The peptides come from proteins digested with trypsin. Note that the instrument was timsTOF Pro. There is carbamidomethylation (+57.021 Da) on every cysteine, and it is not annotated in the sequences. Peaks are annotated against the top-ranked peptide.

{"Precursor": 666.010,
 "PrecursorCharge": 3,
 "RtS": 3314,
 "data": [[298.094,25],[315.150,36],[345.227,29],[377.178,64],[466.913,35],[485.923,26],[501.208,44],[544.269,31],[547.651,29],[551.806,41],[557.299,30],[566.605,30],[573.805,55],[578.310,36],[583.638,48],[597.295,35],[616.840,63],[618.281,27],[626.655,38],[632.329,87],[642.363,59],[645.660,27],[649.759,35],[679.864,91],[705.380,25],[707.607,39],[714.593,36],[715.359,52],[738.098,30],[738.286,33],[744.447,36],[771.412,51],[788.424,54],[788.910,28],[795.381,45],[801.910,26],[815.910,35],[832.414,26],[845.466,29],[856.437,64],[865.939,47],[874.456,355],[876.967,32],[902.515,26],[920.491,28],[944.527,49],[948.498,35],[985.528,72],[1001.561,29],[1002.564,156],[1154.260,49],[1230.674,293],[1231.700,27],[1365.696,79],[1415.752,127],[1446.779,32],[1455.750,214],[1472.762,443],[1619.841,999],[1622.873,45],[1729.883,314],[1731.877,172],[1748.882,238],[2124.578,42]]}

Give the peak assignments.
y3 +VAR: 345.227
y7: 788.424
y9 +TI: 1002.564
y11 +EV: 1230.674
y12 2+ +Q: 679.864
y13 +G: 1415.752
y14 +G: 1472.762
y15 +F: 1619.841
y16 2+ +Q: 874.456
y17 3+ +F: 632.329
b3 +TFQ: 377.178
y6-NH3: 642.363
y7-NH3: 771.412
y9-NH3: 985.528
y14-NH3: 1455.750
y15-NH3 2+: 801.910
y16-H2O: 1729.883
y16-NH3 2+: 865.939

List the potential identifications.
TFQFGGQEVTIETGRVAR
Posterior probability: 0.99